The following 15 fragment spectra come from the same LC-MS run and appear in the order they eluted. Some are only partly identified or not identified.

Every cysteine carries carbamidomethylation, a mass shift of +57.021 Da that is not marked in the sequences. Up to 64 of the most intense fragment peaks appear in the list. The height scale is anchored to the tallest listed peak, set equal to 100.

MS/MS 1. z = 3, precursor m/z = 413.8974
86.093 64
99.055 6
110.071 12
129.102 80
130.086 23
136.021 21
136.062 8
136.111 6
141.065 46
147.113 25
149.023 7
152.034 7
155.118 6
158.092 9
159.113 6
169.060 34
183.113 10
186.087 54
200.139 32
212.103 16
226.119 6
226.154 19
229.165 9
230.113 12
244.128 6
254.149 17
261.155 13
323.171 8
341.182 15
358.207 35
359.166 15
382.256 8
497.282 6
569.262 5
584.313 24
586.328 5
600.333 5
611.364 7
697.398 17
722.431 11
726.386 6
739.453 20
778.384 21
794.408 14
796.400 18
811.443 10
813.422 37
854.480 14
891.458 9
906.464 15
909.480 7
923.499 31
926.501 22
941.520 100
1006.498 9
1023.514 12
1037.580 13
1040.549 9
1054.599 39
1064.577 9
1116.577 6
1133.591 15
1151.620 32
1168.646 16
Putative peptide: ANISDRPKPNK
Assignment confidence: 0.99
Alternatives: none
Monoisotopic mass: 1238.6731 Da | Cleavages seen: 8 of 10 | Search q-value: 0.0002 | Organism: Schistosoma mansoni | Measured neutral mass: 1238.670 Da | Order not fixed by the main ion series: R6-K8
Peak labels: 941.520: y8, 129.102: y1-H2O, 186.087: b2, 1054.599: y9, 358.207: y3, 169.060: b2-NH3, 1151.620: y10-NH3, 923.499: y8-H2O, 147.113: y1, 130.086: y1-NH3, 739.453: y6, 226.154: internal PK, 212.103: internal PN, 1168.646: y10, 359.166: internal SDR, 341.182: y3-NH3, 854.480: y7, 1037.580: y9-NH3, 261.155: y2, 722.431: y6-NH3, 158.092: a2, 382.256: internal RPK, 497.282: internal DRPK, 244.128: y2-NH3

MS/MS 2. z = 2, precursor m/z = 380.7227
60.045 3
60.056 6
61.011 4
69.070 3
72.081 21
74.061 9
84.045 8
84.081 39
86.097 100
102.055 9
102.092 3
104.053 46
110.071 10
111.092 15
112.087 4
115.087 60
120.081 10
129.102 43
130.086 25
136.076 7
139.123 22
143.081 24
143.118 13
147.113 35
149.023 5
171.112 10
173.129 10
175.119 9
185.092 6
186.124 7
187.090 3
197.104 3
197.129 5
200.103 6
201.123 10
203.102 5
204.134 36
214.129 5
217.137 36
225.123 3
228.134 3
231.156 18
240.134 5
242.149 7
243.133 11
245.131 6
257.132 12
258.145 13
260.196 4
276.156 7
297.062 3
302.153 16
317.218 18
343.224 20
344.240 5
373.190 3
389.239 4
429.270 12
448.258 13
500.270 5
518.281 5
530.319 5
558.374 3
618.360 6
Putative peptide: AAGIMIGK
Assignment confidence: 0.99
Alternatives: none
Monoisotopic mass: 759.4313 Da | Cleavages seen: 6 of 7 | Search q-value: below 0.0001 | Measured neutral mass: 759.431 Da | Order not fixed by the main ion series: none
Peak labels: 86.097: imm L/I, 115.087: a2, 104.053: imm M, 129.102: y1-H2O, 84.081: imm K-NH3, 204.134: y2, 217.137: internal IM-CO, 147.113: y1, 130.086: y1-NH3, 143.081: b2, 317.218: y3, 302.153: internal GIM, 143.118: internal GI-CO, 448.258: y4, 171.112: internal GI, 242.149: internal AGI, 186.124: y2-H2O, 618.360: y6, 245.131: internal IM, 200.103: b3, 373.190: internal AGIM

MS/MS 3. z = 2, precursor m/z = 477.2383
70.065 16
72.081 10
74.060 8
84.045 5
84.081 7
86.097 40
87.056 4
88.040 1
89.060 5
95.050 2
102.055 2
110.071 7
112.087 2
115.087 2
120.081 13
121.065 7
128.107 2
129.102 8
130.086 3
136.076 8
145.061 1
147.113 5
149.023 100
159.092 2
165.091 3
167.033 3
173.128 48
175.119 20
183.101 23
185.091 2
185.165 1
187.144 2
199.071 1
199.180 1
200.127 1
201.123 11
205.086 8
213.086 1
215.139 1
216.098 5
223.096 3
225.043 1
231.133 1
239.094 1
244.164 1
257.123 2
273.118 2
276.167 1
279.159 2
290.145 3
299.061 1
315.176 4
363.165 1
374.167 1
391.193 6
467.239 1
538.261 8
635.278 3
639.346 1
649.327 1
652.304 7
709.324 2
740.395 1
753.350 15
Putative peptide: SLTNFTDR
Assignment confidence: 0.99
Alternatives: none
Monoisotopic mass: 952.4614 Da | Cleavages seen: 6 of 7 | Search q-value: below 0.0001 | Measured neutral mass: 952.462 Da | Order not fixed by the main ion series: S1-L2
Peak labels: 173.128: a2, 86.097: imm L/I, 175.119: y1, 753.350: y6, 120.081: imm F, 201.123: b2, 74.060: imm T, 538.261: y4, 652.304: y5, 391.193: y3, 87.056: imm N, 635.278: y5-NH3, 290.145: y2, 112.087: imm R-NH3, 273.118: y2-NH3, 363.165: internal TNF, 88.040: imm D, 374.167: y3-NH3

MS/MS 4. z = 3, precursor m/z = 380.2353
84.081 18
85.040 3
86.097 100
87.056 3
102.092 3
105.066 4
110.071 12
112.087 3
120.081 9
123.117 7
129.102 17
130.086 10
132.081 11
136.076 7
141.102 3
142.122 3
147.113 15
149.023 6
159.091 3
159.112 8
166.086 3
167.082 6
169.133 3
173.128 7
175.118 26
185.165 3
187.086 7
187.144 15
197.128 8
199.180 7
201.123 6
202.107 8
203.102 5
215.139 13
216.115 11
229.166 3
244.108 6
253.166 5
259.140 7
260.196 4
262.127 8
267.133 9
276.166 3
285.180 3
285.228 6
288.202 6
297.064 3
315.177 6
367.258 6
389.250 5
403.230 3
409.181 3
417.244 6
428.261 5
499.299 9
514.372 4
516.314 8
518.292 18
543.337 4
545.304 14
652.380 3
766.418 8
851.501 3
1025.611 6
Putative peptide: LLRPGVENLK
Assignment confidence: 0.90
Alternatives: none
Monoisotopic mass: 1137.6870 Da | Cleavages seen: 3 of 9 | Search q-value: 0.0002 | Organism: Schistosoma mansoni | Measured neutral mass: 1137.684 Da | Order not fixed by the main ion series: L2-N8
Peak labels: 86.097: imm L/I, 84.081: imm K-NH3, 129.102: y1-H2O, 147.113: y1, 130.086: y1-NH3, 199.180: a2, 1025.611: y9, 260.196: y2, 87.056: imm N, 112.087: imm R-NH3

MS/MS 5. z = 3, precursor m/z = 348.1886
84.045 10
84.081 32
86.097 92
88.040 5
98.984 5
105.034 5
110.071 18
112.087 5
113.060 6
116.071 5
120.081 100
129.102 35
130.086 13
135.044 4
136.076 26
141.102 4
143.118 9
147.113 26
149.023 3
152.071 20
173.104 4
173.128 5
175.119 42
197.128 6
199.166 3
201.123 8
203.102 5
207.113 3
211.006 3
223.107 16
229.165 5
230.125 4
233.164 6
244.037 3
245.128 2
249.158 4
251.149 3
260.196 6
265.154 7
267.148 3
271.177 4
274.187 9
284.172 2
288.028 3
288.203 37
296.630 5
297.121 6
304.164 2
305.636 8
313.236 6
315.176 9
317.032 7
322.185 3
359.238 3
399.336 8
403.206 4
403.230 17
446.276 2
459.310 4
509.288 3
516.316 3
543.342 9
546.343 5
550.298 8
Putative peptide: SLAHCSVIR
Assignment confidence: 0.75
Alternatives: none
Measured neutral mass: 1041.544 Da
Peak labels: 86.097: imm L/I, 175.119: y1, 288.203: y2, 110.071: imm H, 201.123: b2, 112.087: imm R-NH3, 173.128: a2, 271.177: y2-NH3, 322.185: internal LAH

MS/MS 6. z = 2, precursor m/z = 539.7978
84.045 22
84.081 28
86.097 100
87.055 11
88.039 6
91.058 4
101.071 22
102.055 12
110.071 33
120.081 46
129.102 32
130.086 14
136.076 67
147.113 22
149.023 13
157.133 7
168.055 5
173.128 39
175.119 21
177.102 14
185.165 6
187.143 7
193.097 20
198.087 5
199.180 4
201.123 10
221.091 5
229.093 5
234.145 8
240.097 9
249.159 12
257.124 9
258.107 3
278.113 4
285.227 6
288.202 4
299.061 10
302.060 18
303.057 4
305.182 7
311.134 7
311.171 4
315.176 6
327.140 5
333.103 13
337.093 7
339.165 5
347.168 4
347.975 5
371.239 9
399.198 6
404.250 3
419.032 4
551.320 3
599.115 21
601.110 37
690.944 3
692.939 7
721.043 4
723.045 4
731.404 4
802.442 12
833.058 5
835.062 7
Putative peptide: SLQAQFVASK
Assignment confidence: 0.99
Alternatives: none
Monoisotopic mass: 1077.5819 Da | Cleavages seen: 6 of 9 | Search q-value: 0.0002 | Organism: Schistosoma mansoni | Measured neutral mass: 1077.581 Da | Order not fixed by the main ion series: S1-L2, Q3-Q5
Peak labels: 86.097: imm L/I, 120.081: imm F, 173.128: a2, 129.102: y1-H2O, 84.081: imm K-NH3, 101.071: imm Q, 84.045: imm Q-NH3, 147.113: y1, 130.086: y1-NH3, 201.123: b2, 234.145: y2, 305.182: y3, 347.168: internal AQF, 311.171: b3-H2O, 404.250: y4, 551.320: y5

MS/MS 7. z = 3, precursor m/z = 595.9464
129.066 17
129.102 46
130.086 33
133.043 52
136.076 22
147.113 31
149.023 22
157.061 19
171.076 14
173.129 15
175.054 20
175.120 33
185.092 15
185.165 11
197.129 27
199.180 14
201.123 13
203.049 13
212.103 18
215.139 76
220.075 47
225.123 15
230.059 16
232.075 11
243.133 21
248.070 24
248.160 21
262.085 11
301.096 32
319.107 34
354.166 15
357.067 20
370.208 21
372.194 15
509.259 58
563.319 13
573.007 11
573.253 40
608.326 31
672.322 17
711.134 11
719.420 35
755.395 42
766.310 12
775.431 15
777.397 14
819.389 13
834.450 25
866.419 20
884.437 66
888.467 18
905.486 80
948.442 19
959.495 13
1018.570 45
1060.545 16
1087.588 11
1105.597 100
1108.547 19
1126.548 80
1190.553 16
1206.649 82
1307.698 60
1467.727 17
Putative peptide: CSACTTSLADRPFATK
Assignment confidence: 0.99
Alternatives: none
Monoisotopic mass: 1784.8186 Da | Cleavages seen: 12 of 15 | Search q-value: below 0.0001 | Measured neutral mass: 1784.817 Da | Order not fixed by the main ion series: C1-S2, P12-A14
Peak labels: 1105.597: y10, 1206.649: y11, 905.486: y8, 1307.698: y12, 133.043: a1, 220.075: a2, 129.102: y1-H2O, 1018.570: y9, 719.420: y6, 319.107: b3, 130.086: y1-NH3, 301.096: b3-H2O, 147.113: y1, 834.450: y7, 248.070: b2, 248.160: y2, 1467.727: y13, 230.059: b2-H2O, 225.123: y4-NH3++, 173.129: internal SL-CO, 201.123: internal SL, 563.319: y5, 262.085: internal CT, 232.075: internal AC, 1087.588: y10-H2O

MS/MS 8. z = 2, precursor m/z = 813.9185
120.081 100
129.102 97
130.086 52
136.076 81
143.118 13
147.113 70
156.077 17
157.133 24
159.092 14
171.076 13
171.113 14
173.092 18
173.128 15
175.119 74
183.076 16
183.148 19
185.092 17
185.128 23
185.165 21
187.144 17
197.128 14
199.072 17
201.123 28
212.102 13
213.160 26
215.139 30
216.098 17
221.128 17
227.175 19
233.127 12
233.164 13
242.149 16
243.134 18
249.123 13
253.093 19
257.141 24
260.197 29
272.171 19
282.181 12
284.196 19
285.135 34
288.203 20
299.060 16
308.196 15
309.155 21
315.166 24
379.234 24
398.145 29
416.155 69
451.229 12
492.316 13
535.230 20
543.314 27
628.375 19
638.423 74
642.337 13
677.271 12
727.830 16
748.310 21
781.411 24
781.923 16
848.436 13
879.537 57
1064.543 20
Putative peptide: YDHFNAPGSPPLAIK
Assignment confidence: 0.90
Alternatives: none
Monoisotopic mass: 1625.8202 Da | Cleavages seen: 6 of 14 | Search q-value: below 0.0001 | Organism: Schistosoma mansoni | Measured neutral mass: 1625.822 Da | Order not fixed by the main ion series: Y1-H3, F4-N5, P7-S9, P10-A13
Peak labels: 120.081: imm F, 129.102: y1-H2O, 136.076: imm Y, 638.423: y6, 147.113: y1, 416.155: b3, 879.537: y9, 130.086: y1-NH3, 260.197: y2, 398.145: b3-H2O, 379.234: internal PPLA, 748.310: b6, 535.230: b10-NH3++, 308.196: internal PPL, 492.316: internal PPLAI, 282.181: internal PLA, 677.271: b5

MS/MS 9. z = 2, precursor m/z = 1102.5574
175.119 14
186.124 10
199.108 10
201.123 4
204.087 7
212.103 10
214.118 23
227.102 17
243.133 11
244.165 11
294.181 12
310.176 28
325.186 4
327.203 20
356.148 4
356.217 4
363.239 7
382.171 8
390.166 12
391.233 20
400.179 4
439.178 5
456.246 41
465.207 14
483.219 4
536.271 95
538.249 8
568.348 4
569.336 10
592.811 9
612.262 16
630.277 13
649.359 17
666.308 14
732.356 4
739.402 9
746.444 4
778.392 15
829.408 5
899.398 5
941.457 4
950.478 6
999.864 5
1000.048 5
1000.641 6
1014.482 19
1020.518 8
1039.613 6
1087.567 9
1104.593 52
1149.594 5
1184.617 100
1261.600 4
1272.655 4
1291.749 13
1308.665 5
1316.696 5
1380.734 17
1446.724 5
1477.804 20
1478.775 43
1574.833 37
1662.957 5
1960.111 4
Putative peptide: TPNSTEPPPVPPEDVQITSAK
Assignment confidence: 0.90
Alternatives: none
Monoisotopic mass: 2203.1008 Da | Cleavages seen: 8 of 20 | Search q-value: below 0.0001 | Measured neutral mass: 2203.100 Da | Order not fixed by the main ion series: T1-P2, N3-S4, T5-E6, P9-V10, P12-D14, V15-K21
Peak labels: 1184.617: y11, 456.246: internal DVQI, 1574.833: y15, 391.233: internal PPPV, 1477.804: y14, 1380.734: y13, 612.262: b6-H2O, 666.308: internal PPEDVQ, 630.277: b6, 294.181: internal PPV, 199.108: b2, 1087.567: y10, 592.811: y11++, 739.402: y14++, 382.171: b4-H2O, 1020.518: b10, 538.249: internal PPEDV, 746.444: y7, 483.219: b5-H2O, 400.179: b4, 201.123: y2-NH3

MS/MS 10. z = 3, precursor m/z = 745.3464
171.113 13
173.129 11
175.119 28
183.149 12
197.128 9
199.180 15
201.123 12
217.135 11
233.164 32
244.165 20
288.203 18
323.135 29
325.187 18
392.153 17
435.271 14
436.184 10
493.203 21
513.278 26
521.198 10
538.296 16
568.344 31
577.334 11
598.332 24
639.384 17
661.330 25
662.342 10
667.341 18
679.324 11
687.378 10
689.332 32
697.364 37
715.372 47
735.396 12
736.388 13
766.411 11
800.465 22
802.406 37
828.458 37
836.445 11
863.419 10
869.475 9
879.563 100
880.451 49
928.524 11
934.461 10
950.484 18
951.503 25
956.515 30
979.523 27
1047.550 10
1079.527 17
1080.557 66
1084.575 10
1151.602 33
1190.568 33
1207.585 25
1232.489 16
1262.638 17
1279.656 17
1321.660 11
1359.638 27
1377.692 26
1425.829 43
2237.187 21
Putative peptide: EPNCEVQGLQENTHYLFR
Assignment confidence: 0.98
Alternatives: none
Monoisotopic mass: 2233.0222 Da | Cleavages seen: 9 of 17 | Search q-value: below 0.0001 | Measured neutral mass: 2233.017 Da | Order not fixed by the main ion series: E1-Q7, G8-L9, L16-F17
Peak labels: 1190.568: y9-NH3, 323.135: b3-H2O, 175.119: y1, 1377.692: y11, 1207.585: y9, 598.332: y4, 950.484: y7, 1079.527: y8, 435.271: y3, 735.396: y5, 836.445: y6

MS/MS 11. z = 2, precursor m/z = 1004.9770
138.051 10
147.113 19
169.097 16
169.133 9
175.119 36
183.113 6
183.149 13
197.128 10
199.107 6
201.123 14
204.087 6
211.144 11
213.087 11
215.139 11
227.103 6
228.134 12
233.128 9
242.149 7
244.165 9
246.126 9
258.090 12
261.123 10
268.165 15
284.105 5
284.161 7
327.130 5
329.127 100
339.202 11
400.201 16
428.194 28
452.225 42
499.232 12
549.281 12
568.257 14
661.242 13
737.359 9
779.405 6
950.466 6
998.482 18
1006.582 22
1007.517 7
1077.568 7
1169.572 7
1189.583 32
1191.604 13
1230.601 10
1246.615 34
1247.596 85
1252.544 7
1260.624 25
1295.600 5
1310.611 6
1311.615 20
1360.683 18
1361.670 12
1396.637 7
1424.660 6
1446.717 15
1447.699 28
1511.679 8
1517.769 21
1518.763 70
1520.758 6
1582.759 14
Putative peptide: CPAVASIGPVETM(+15.99)LDYNR
Assignment confidence: 0.90
Alternatives: none
Monoisotopic mass: 2007.9394 Da | Cleavages seen: 7 of 17 | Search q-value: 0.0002 | Organism: Schistosoma mansoni | Measured neutral mass: 2007.939 Da | Order not fixed by the main ion series: C1-P2, S6-I7, G8-D15, Y16-N17
Peak labels: 329.127: b3, 452.225: y3, 175.119: y1, 1189.583: y10-CH4SO, 428.194: b4, 1311.615: b13-H2O, 400.201: a4, 268.165: internal PAV, 1446.717: y13-CH4SO, 568.257: b6-H2O, 258.090: b2, 499.232: b5, 339.202: internal PAVA, 242.149: internal AVA, 1310.611: y11

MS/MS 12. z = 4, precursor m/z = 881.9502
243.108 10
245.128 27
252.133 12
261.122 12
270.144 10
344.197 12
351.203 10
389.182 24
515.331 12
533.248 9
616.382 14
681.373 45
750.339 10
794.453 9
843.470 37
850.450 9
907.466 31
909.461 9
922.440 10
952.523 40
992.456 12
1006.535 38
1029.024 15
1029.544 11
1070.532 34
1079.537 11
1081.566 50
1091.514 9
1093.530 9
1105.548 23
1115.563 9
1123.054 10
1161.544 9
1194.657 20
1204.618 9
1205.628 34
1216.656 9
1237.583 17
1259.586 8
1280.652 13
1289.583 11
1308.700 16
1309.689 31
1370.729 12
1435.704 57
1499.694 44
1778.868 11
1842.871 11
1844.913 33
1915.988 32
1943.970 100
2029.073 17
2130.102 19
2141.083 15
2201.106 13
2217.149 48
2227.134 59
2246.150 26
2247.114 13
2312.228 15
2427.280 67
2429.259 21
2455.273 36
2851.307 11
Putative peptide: DGFGRPFAGGESVSQRPVVITSPIYGSM(+15.99)TGIIGR
Assignment confidence: 0.90
Alternatives: none
Monoisotopic mass: 3523.7882 Da | Cleavages seen: 12 of 33 | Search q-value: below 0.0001 | Organism: Schistosoma mansoni | Measured neutral mass: 3523.772 Da | Order not fixed by the main ion series: D1-R5, P6-F7, A8-V18, P23-I24, S27-M28, G30-R34
Peak labels: 1943.970: b19, 2427.280: a24, 2227.134: b22-H2O, 1006.535: y10-CH4SO, 843.470: y9-CH4SO, 2455.273: b24, 1070.532: y10, 1844.913: b18, 1915.988: a19, 1309.689: b25++, 907.466: y9, 389.182: b7++, 1029.024: b20++, 2141.083: b21-NH3, 616.382: y6, 1280.652: y12, 515.331: y5, 1079.537: b21++, 1123.054: b22++, 850.450: y8, 533.248: b5, 1259.586: b13-H2O

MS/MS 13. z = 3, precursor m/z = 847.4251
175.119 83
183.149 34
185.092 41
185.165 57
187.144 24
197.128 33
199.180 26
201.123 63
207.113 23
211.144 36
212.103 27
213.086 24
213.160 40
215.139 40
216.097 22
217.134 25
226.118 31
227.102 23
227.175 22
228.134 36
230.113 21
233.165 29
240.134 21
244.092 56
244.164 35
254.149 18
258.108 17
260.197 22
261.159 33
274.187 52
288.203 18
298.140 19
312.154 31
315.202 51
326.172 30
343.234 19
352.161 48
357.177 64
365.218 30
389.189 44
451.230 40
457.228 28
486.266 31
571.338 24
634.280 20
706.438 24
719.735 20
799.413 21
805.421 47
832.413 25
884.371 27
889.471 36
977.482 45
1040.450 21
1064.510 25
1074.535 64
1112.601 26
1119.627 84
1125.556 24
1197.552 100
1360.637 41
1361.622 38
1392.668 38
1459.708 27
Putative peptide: AASLNPVDSLLVYGYGSSSFHSLR
Assignment confidence: 0.90
Alternatives: none
Monoisotopic mass: 2539.2707 Da | Cleavages seen: 7 of 23 | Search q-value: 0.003 | Organism: Schistosoma mansoni | Measured neutral mass: 2539.253 Da | Order not fixed by the main ion series: A1-S3, L4-L11, G14-Y15, G16-S22
Peak labels: 1197.552: y11, 175.119: y1, 1074.535: b21-H2O++, 977.482: y9, 1360.637: y12, 212.103: b3-H2O, 1459.708: y13, 230.113: b3, 288.203: y2

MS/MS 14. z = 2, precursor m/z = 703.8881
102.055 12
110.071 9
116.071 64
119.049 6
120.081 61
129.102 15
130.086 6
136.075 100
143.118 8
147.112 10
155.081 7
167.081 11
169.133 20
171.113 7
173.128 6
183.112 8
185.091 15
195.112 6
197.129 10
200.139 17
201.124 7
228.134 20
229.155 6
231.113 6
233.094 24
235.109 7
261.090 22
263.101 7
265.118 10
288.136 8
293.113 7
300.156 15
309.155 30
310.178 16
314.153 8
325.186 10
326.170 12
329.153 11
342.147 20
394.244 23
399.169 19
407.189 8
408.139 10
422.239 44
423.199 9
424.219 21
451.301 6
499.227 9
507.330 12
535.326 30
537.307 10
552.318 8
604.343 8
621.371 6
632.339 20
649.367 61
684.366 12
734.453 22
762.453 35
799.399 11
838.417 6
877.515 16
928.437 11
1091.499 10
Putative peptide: EMVGLPPNLLNLP
Assignment confidence: 0.90
Alternatives: none
Monoisotopic mass: 1405.7639 Da | Cleavages seen: 5 of 12 | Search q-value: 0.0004 | Organism: Schistosoma mansoni | Measured neutral mass: 1405.762 Da | Order not fixed by the main ion series: E1-M2, V3-L5, P6-N8, L9-N11
Peak labels: 116.071: y1, 233.094: a2, 261.090: b2, 342.147: b3-H2O, 399.169: b4-H2O, 877.515: y8, 326.170: y3-NH3, 102.055: a1, 325.186: y3-H2O, 229.155: y2, 838.417: b8

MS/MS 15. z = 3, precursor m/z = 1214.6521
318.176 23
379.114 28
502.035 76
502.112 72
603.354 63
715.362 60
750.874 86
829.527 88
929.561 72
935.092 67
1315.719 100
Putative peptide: VASNADFAPLDTNLAIAASQTALAAASSAVILNTLQK
Assignment confidence: 0.60
Alternatives: none
Measured neutral mass: 3640.934 Da
Peak labels: 829.527: y7, 603.354: y5

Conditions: Origin (species): Schistosoma mansoni. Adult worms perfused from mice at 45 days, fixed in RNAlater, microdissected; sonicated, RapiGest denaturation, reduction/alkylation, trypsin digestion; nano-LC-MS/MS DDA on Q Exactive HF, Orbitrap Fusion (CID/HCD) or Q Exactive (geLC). Conditions of this sample: material: male posterior third (back end); time: adult, 45 days after mouse infection; sex: male. The proteins were cleaved with trypsin.